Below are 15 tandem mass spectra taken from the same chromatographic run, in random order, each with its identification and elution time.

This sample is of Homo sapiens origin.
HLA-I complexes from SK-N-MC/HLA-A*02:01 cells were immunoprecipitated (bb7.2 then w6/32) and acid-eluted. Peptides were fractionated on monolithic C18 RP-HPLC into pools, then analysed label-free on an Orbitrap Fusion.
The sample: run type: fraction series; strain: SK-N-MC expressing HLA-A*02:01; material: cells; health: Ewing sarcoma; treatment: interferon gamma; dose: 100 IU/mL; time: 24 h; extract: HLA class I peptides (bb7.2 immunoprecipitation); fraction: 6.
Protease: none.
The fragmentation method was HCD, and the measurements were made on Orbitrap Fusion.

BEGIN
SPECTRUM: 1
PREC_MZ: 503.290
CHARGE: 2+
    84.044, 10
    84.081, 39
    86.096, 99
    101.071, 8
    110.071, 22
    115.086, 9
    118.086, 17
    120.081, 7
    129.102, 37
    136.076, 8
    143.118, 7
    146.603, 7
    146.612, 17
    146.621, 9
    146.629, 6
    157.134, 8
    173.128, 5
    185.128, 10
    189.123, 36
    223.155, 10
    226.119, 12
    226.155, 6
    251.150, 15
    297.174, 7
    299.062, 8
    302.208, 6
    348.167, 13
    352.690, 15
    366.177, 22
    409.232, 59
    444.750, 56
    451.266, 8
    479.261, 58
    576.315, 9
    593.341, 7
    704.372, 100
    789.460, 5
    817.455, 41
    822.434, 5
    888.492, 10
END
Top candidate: HLDLPQIAV
Confidence: 99%
Peak assignments: y1 = 118.086 | y2 = 189.123 | y3 = 302.208 | b2 = 251.150 | b3 = 366.177 | b4 = 479.261 | b5 = 576.315 | b6 = 704.372 | b6++ = 352.690 | b7 = 817.455 | b7++ = 409.232 | b8 = 888.492 | b8++ = 444.750 | b3-H2O = 348.167 | a2 = 223.155 | a4 = 451.266 | a7 = 789.460 | int. IA-CO = 157.134 | int. IA = 185.128 | int. PQ = 226.119 | imm(Q-NH3) = 84.044 | imm(L/I) = 86.096 | imm(Q) = 101.071 | imm(H) = 110.071
tR = 78.1 min

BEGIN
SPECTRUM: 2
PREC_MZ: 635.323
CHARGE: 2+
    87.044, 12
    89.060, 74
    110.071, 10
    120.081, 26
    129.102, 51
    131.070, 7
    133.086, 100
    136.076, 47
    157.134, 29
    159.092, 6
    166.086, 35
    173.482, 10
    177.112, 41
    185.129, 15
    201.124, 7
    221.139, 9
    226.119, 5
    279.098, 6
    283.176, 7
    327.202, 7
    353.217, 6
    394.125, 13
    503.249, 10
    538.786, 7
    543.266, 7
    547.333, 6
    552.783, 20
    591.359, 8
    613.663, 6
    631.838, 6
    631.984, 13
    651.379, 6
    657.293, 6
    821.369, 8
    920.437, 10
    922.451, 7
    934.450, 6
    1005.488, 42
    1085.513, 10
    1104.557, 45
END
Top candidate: ALYDDIDKAVF
Confidence: 99%
Peak assignments: y1 = 166.086 | y8 = 922.451 | y9 = 1085.513 | y9++ = 543.266 | b2 = 185.129 | b8 = 934.450 | b9 = 1005.488 | b9++ = 503.249 | b10 = 1104.557 | b10++ = 552.783 | a2 = 157.134 | int. YDD = 394.125 | imm(F) = 120.081 | imm(Y) = 136.076
tR = 84.7 min

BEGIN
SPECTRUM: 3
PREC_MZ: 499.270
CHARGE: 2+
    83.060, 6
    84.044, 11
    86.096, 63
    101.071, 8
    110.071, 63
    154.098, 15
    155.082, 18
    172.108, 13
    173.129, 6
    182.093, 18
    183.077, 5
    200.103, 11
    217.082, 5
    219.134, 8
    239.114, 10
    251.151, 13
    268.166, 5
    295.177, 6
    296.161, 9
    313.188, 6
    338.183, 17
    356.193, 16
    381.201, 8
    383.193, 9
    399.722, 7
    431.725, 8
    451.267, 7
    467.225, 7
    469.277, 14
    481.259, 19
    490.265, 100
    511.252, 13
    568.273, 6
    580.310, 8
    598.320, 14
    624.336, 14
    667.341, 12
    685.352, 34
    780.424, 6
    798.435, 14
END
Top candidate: QALSELHTV
Confidence: 99%
Peak assignments: y2 = 219.134 | y3 = 356.193 | y4 = 469.277 | y5 = 598.320 | y6 = 685.352 | y7 = 798.435 | y7++ = 399.722 | b2 = 200.103 | b3 = 313.188 | y3-H2O = 338.183 | y4-H2O = 451.267 | y5-H2O = 580.310 | y6-H2O = 667.341 | y7-H2O = 780.424 | b2-H2O = 182.093 | b2-NH3 = 183.077 | b3-H2O = 295.177 | b3-NH3 = 296.161 | b4-NH3 = 383.193 | b5-H2O = 511.252 | b6-H2O = 624.336 | b7-H2O++ = 381.201 | b8-H2O++ = 431.725 | a1 = 101.071 | a2 = 172.108 | prec-H2O++ = 490.265 | int. SE = 217.082 | int. HT = 239.114 | int. LH = 251.151 | int. SELH = 467.225 | imm(E-H2O) = 84.044 | imm(L/I) = 86.096 | imm(H) = 110.071
tR = 45.8 min

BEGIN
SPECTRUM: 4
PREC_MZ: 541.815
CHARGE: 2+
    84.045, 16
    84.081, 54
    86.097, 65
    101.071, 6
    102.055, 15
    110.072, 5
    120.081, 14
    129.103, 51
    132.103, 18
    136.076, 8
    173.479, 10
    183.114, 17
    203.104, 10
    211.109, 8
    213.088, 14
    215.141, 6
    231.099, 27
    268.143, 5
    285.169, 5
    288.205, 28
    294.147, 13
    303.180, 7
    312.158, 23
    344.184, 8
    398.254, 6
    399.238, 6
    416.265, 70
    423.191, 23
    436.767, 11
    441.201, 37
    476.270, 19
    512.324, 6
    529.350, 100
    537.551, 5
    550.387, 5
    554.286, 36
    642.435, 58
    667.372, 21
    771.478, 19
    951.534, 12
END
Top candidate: [-17.0265]-QVTELLQRL
Confidence: 99%
Peak assignments: y1 = 132.103 | y2 = 288.205 | y3 = 416.265 | y4 = 529.350 | y5 = 642.435 | y6 = 771.478 | y7++ = 436.767 | b2 = 211.109 | b3 = 312.158 | b4 = 441.201 | b5 = 554.286 | b6 = 667.372 | b8 = 951.534 | b8++ = 476.270 | y3-H2O = 398.254 | y3-NH3 = 399.238 | y4-NH3 = 512.324 | b3-H2O = 294.147 | b4-H2O = 423.191 | a1 = 84.045 | a2 = 183.114 | int. TE-CO = 203.104 | int. TE-H2O = 213.088 | int. TE = 231.099 | int. QR = 285.169 | int. TEL = 344.184 | imm(L/I) = 86.097 | imm(Q) = 101.071 | imm(E) = 102.055
tR = 107.6 min

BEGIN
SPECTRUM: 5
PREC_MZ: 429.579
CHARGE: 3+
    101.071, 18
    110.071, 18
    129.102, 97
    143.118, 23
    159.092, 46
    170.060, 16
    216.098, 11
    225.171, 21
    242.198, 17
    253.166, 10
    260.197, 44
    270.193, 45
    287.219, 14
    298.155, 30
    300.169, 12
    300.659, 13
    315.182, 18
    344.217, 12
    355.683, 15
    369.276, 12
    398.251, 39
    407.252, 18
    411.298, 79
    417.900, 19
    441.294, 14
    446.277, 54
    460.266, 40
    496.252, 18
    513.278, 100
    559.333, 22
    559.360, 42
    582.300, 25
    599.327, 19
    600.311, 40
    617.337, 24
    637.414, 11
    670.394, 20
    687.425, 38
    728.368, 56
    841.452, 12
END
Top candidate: RLQDSQLWKL
Confidence: 99%
Peak assignments: y2 = 260.197 | y3 = 446.277 | y4 = 559.360 | y5 = 687.425 | y5++ = 344.217 | b2 = 270.193 | b3 = 398.251 | b4 = 513.278 | b5 = 600.311 | b5++ = 300.659 | b6 = 728.368 | b7 = 841.452 | y5-NH3 = 670.394 | b2-NH3 = 253.166 | b4-NH3 = 496.252 | b5-H2O = 582.300 | b6-H2O++ = 355.683 | a2 = 242.198 | int. SQ = 216.098 | int. LW = 300.169 | int. WK = 315.182 | imm(Q) = 101.071 | imm(W) = 159.092
tR = 64.6 min

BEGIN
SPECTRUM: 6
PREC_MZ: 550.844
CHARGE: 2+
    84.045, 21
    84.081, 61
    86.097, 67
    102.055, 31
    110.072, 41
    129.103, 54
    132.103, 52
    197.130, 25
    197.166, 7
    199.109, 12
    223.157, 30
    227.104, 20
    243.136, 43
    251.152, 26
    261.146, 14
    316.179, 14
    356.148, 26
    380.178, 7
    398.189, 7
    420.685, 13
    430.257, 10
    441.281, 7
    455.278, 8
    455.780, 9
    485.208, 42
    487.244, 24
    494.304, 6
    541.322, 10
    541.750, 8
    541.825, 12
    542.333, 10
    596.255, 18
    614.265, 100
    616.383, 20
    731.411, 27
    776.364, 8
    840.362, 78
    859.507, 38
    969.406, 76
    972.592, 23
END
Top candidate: KLKDSLRQL
Confidence: 95%
Peak assignments: y1 = 132.103 | y5 = 616.383 | y6 = 731.411 | y7 = 859.507 | y7++ = 430.257 | y8 = 972.592 | y2-NH3 = 243.136 | prec-NH3++ = 542.333 | imm(Q-NH3) = 84.045 | imm(K-NH3) = 84.081 | imm(L/I) = 86.097
Probable second peptide in the scan: HIM[+15.9949]SEPEEI/2 at m/z 550.75, with b2 = 251.152 | y2 = 261.146 | b3 = 398.189 | y4 = 487.244 | b5 = 614.265 | b7 = 840.362 | b8 = 969.406
tR = 37.0 min

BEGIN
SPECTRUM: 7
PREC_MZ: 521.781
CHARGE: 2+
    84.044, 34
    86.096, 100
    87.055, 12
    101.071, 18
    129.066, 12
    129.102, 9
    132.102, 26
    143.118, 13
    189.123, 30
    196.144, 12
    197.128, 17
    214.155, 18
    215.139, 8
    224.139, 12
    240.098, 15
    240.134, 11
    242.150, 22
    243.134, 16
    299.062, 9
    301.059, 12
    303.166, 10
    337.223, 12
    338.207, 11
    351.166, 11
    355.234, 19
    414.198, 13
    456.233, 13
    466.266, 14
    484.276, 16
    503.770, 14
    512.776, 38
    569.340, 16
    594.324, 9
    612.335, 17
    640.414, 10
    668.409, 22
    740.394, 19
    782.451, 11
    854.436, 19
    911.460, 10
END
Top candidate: QLLEQQNGL
Confidence: 99%
Peak assignments: y1 = 132.102 | y2 = 189.123 | y3 = 303.166 | b2 = 242.150 | b3 = 355.234 | b4 = 484.276 | b5 = 612.335 | b6 = 740.394 | b7 = 854.436 | b8 = 911.460 | y4-NH3 = 414.198 | b2-H2O = 224.139 | b3-H2O = 337.223 | b3-NH3 = 338.207 | b4-H2O = 466.266 | b5-H2O = 594.324 | a1 = 101.071 | a2 = 214.155 | prec-H2O++ = 512.776 | int. LE-CO = 215.139 | int. LE = 243.134 | imm(E-H2O) = 84.044 | imm(L/I) = 86.096 | imm(N) = 87.055
tR = 60.5 min

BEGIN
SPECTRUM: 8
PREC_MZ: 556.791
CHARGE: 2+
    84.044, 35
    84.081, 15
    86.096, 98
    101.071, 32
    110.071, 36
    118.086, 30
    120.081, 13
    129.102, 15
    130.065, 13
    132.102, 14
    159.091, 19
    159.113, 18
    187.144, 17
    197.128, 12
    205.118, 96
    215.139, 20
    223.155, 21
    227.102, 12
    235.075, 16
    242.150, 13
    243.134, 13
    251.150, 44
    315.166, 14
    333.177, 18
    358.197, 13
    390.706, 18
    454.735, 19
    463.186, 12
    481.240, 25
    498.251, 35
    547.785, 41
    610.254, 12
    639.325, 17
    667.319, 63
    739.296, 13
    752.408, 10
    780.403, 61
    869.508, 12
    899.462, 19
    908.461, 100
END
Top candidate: HLTEWLQSV
Confidence: 99%
Peak assignments: y1 = 118.086 | y2 = 205.118 | y3 = 333.177 | b2 = 251.150 | b4 = 481.240 | b5 = 667.319 | b6 = 780.403 | b6++ = 390.706 | b7 = 908.461 | b7++ = 454.735 | b8++ = 498.251 | y3-H2O = 315.166 | a2 = 223.155 | a5 = 639.325 | a6 = 752.408 | prec-H2O++ = 547.785 | int. LT-CO = 187.144 | int. LT-H2O = 197.128 | int. LT = 215.139 | int. LQ = 242.150 | imm(E-H2O) = 84.044 | imm(L/I) = 86.096 | imm(Q) = 101.071 | imm(H) = 110.071 | imm(W) = 159.091
tR = 76.8 min

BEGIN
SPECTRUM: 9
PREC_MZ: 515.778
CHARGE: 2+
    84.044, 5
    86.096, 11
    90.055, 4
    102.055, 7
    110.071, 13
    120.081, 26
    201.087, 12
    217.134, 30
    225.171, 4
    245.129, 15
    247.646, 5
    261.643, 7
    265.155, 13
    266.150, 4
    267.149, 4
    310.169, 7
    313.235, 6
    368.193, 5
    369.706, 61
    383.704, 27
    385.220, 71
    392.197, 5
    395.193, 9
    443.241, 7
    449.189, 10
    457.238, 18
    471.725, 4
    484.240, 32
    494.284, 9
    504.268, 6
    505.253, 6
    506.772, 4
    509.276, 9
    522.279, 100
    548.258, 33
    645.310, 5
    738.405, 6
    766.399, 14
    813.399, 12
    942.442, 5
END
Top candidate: RLDHPFFV
Confidence: 99%
Peak assignments: y2 = 265.155 | y4 = 509.276 | b3 = 385.220 | b4 = 522.279 | b4++ = 261.643 | b5++ = 310.169 | b6 = 766.399 | b6++ = 383.704 | b7++ = 457.238 | b3-NH3 = 368.193 | b4-H2O = 504.268 | b4-NH3 = 505.253 | a4 = 494.284 | a6 = 738.405 | prec-H2O++ = 506.772 | int. PF-CO = 217.134 | int. PF = 245.129 | int. PFF = 392.197 | imm(L/I) = 86.096 | imm(H) = 110.071 | imm(F) = 120.081
tR = 64.2 min

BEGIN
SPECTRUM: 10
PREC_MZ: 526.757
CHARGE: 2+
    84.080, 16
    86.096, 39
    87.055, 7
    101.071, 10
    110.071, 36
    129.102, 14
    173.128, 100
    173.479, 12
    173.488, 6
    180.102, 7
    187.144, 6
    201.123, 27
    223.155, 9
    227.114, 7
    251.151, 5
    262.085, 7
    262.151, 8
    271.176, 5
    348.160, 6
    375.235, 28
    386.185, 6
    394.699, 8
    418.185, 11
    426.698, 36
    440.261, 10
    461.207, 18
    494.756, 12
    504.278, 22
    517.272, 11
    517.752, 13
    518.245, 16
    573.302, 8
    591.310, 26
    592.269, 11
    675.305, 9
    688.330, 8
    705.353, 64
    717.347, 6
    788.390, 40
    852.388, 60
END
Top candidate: SLM[+15.9949]NSESRL
Confidence: 99%
Peak assignments: y3 = 375.235 | y4 = 504.278 | y5 = 591.310 | y6 = 705.353 | y7 = 852.388 | y7++ = 426.698 | b2 = 201.123 | b3 = 348.160 | b8++ = 461.207 | y2-NH3 = 271.176 | y5-H2O = 573.302 | y6-NH3 = 688.330 | y7-CH4SO = 788.390 | y7-CH4SO++ = 394.699 | y7-NH3++ = 418.185 | a2 = 173.128 | prec-CH4SO++ = 494.756 | prec-H2O++ = 517.752 | prec-NH3++ = 518.245 | int. M[+15.9949]N = 262.085 | imm(L/I) = 86.096 | imm(N) = 87.055
tR = 31.0 min

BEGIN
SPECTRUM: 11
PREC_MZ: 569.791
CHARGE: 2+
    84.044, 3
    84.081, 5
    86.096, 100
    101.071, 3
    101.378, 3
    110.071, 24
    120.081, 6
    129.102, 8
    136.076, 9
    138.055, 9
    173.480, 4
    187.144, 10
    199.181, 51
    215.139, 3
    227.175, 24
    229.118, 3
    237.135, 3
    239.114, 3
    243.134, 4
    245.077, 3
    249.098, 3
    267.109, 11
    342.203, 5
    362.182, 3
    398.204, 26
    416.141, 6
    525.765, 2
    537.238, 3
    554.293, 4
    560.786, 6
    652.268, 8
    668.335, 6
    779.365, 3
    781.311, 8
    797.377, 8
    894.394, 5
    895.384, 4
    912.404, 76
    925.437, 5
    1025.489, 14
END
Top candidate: IIDENGVHEL
Confidence: 99%
Peak assignments: y3 = 398.204 | y5 = 554.293 | y6 = 668.335 | y7 = 797.377 | y8 = 912.404 | y9 = 1025.489 | b2 = 227.175 | b3 = 342.203 | y2-H2O = 243.134 | y7-H2O = 779.365 | y8-H2O = 894.394 | y8-NH3 = 895.384 | a2 = 199.181 | prec-H2O++ = 560.786 | int. ID = 229.118 | int. VH = 237.135 | int. HE-CO = 239.114 | int. DE = 245.077 | int. HE-H2O = 249.098 | int. HE = 267.109 | int. DENG = 416.141 | imm(E-H2O) = 84.044 | imm(L/I) = 86.096 | imm(H) = 110.071
tR = 51.5 min

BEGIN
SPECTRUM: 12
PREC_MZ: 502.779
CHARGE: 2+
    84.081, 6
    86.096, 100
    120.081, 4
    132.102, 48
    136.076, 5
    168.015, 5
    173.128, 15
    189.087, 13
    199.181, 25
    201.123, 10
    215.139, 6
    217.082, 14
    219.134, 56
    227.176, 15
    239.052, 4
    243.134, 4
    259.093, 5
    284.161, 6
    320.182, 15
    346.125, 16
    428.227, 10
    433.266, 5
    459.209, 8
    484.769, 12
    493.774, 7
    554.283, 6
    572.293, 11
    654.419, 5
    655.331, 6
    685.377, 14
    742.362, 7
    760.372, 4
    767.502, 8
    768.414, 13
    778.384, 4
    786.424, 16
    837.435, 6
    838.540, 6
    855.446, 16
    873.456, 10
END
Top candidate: LLSEELTSL
Confidence: 99%
Peak assignments: y1 = 132.102 | y2 = 219.134 | y3 = 320.182 | y4 = 433.266 | y7 = 778.384 | b2 = 227.176 | b5 = 572.293 | b6 = 685.377 | b7 = 786.424 | b8 = 873.456 | y2-H2O = 201.123 | y7-H2O = 760.372 | b5-H2O = 554.283 | b7-H2O = 768.414 | b8-H2O = 855.446 | a2 = 199.181 | prec-H2O++ = 493.774 | int. TS = 189.087 | int. LT = 215.139 | int. SE = 217.082 | int. EL = 243.134 | int. EE = 259.093 | int. SEE = 346.125 | int. LSEE = 459.209 | imm(L/I) = 86.096
tR = 86.7 min

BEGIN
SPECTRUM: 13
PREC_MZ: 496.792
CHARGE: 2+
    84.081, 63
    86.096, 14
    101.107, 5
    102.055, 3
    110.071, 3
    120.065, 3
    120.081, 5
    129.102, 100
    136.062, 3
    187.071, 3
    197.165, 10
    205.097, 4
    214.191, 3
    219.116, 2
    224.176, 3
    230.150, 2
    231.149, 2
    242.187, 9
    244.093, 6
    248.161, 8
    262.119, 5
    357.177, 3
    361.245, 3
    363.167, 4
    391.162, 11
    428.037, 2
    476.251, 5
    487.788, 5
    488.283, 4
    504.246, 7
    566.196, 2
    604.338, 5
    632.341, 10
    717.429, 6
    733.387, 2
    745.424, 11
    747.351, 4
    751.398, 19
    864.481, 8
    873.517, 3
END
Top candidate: KIFGGEIKT
Confidence: 99%
Peak assignments: y1 = 120.065 | y2 = 248.161 | y3 = 361.245 | y7 = 751.398 | y8 = 864.481 | b2 = 242.187 | b6 = 632.341 | b7 = 745.424 | b8 = 873.517 | y1-H2O = 102.055 | y2-H2O = 230.150 | y7-H2O = 733.387 | b2-H2O = 224.176 | a1 = 101.107 | a2 = 214.191 | a7 = 717.429 | prec-H2O++ = 487.788 | prec-NH3++ = 488.283 | int. GGE = 244.093 | int. FGG = 262.119 | int. GGEI = 357.177 | int. FGGE = 391.162 | imm(K-NH3) = 84.081 | imm(L/I) = 86.096 | imm(F) = 120.081
tR = 40.0 min

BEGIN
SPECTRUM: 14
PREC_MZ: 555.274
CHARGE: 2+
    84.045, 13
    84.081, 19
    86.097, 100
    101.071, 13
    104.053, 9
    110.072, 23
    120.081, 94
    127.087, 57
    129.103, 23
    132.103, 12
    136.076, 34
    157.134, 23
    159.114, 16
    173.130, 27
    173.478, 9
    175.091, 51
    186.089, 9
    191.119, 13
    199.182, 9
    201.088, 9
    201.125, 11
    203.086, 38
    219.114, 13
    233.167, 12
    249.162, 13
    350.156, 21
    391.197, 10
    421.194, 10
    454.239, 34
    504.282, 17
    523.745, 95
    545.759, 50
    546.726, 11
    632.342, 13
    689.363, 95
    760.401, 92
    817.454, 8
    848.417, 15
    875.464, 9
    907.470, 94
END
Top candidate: AMFAGQLRES
Confidence: 99%
Peak assignments: y3 = 391.197 | y4 = 504.282 | y5 = 632.342 | y6 = 689.363 | y7 = 760.401 | y8 = 907.470 | y8++ = 454.239 | b2 = 203.086 | b3 = 350.156 | b4 = 421.194 | b8 = 875.464 | a2 = 175.091 | int. GQ = 186.089 | int. FA-CO = 191.119 | int. FA = 219.114 | imm(E-H2O) = 84.045 | imm(L/I) = 86.097 | imm(Q) = 101.071 | imm(M) = 104.053 | imm(F) = 120.081
tR = 48.3 min

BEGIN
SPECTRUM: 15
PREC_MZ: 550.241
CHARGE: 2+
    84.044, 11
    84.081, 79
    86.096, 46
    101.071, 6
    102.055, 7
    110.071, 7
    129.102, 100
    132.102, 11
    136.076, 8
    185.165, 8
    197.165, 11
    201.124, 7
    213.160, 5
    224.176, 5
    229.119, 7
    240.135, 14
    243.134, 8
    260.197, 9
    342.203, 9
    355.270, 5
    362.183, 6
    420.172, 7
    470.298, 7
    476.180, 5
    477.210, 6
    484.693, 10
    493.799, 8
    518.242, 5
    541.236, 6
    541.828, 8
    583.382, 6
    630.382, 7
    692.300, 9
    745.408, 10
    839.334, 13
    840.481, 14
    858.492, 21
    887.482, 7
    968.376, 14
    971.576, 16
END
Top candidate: [-17.0265]-QLHDTNM[+15.9949]EL
Confidence: 99%
Peak assignments: y1 = 132.102 | b3 = 362.183 | b4 = 477.210 | b6 = 692.300 | b7 = 839.334 | b7++ = 420.172 | b8 = 968.376 | b8++ = 484.693 | y2-H2O = 243.134 | b8-NH3++ = 476.180 | a1 = 84.044 | prec-CH4SO++ = 518.242 | prec-H2O++ = 541.236 | imm(L/I) = 86.096 | imm(Q) = 101.071 | imm(E) = 102.055 | imm(H) = 110.071
Probable second peptide in the scan: KLIDIQEKI/2 at m/z 550.34, with y2 = 260.197 | b3 = 355.270 | b4 = 470.298 | b5 = 583.382 | y5 = 630.382 | y6 = 745.408 | b7 = 840.481 | y7 = 858.492 | y8 = 971.576
tR = 54.9 min